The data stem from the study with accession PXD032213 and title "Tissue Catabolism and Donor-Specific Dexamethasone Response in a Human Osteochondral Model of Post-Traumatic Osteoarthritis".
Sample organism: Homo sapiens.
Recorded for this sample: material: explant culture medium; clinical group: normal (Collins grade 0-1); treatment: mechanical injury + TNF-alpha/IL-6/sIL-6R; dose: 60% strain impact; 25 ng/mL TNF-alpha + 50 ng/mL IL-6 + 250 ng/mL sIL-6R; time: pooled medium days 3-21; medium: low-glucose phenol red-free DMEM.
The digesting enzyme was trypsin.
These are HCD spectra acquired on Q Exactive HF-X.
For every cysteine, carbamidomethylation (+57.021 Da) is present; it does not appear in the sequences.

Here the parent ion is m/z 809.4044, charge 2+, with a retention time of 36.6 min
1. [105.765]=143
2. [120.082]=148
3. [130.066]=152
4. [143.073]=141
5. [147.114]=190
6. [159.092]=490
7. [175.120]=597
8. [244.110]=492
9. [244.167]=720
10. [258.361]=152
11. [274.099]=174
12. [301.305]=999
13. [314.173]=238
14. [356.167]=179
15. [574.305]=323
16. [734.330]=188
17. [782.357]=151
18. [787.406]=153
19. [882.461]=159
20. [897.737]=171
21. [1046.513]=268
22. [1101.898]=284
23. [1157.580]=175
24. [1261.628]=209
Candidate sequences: {"WGLGGTCVNVGCIPK": "probable, 90%"}
Molecular formula: C70H112N20O20S2
Monoisotopic mass: 1616.7803 Da
Matched intensity: 36%
Bond coverage: 5 of 14
Order taken from the database: W1-G2, L3-T6, C7-V10, G11-I13
Peak labels: 147.114 [y1+], 244.167 [y2+], 574.305 [y5+], 1046.513 [y9+], 244.110 [b2+], 159.092 [imm(W)]